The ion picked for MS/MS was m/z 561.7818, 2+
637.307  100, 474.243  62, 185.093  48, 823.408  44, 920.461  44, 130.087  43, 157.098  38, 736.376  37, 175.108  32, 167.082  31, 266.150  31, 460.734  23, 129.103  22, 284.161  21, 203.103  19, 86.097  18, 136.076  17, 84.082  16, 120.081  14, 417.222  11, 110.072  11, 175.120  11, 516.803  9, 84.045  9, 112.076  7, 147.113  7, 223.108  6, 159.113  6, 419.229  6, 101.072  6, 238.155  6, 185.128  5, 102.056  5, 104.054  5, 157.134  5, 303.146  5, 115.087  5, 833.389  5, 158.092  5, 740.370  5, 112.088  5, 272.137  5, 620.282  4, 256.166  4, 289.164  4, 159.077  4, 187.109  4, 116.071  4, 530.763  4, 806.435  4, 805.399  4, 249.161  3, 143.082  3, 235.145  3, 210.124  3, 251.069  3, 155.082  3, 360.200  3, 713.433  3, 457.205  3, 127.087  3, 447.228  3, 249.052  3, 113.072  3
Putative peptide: TTPSVYGGAGGR
Estimated probability: 0.99
Modified residues: none | Elemental formula: C47H75N15O17 | Monoisotopic mass: 1121.5465 Da | Mass error: +2.2 ppm | Explained intensity: 61% | Cleavages seen: 9 of 11 | Protein's organism: Homo sapiens | Measured neutral mass: 1121.549 Da
Ions assigned:
112.088,imm(R-17)
136.076,imm(Y)
158.092,y1-17
159.113,internal SV-28
175.108,a2
175.120,y1
185.093,b2-18
187.109,internal SV
203.103,b2
266.150,internal PSV-18
272.137,y3-17
284.161,internal PSV
289.164,y3
360.200,y4
417.222,y5
447.228,internal PSVY
460.734,y10^2+
474.243,y6
620.282,y7-17
637.307,y7
736.376,y8
805.399,y9-18
823.408,y9
920.461,y10

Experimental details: The specimen is from Homo sapiens. Sample details: material: colon mucosa biopsy (sigmoid); clinical group: healthy control; method: nanoLC C18, Q Exactive Plus, positive DDA, label-free. The data were collected using HCD fragmentation.